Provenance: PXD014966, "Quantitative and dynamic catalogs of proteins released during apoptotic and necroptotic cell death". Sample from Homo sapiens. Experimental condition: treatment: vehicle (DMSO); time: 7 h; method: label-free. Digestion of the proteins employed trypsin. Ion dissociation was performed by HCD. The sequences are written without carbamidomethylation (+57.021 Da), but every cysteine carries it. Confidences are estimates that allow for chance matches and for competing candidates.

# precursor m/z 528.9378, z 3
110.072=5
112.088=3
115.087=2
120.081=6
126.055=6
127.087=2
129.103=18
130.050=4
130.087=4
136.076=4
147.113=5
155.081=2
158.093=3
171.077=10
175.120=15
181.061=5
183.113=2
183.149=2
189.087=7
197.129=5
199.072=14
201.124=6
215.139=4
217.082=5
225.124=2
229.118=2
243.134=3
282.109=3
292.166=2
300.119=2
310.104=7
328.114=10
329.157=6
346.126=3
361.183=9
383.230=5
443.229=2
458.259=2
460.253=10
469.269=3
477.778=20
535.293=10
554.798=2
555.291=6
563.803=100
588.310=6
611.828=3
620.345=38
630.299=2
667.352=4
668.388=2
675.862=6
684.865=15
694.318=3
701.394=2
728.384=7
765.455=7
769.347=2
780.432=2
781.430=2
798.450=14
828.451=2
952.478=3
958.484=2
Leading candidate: ESELGDRPLQVGER, probability 0.99
Mods: none; Formula: C65H109N21O25; Calculated monoisotopic mass: 1583.7903 Da; Mass error: +0.8 ppm; Intensity explained: 71%; Bonds covered: 12 of 13; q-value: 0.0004; Protein: Structural maintenance of chromosomes flexible hinge domain-containing protein 1 (SMCHD1, A6NHR9); Organism: Homo sapiens; Measured neutral mass: 1583.792 Da; Residues the ladder does not order: G12-E13
What each peak is: 175.120: y1, 361.183: y3, 460.253: y4, 588.310: y5, 701.394: y6, 798.450: y7, 477.778: y8++, 535.293: y9++, 563.803: y10++, 620.345: y11++, 684.865: y12++, 728.384: y13++, 217.082: b2, 346.126: b3, 158.093: y1-NH3, 443.229: y4-NH3, 780.432: y7-H2O, 781.430: y7-NH3, 469.269: y8-NH3++, 554.798: y10-H2O++, 555.291: y10-NH3++, 611.828: y11-NH3++, 675.862: y12-H2O++, 199.072: b2-H2O, 328.114: b3-H2O, 769.347: b7-H2O, 189.087: a2, 215.139: int(EL-CO), 225.124: int(EL-H2O), 243.134: int(EL), 329.157: int(GDR), 112.088: immonium R-NH3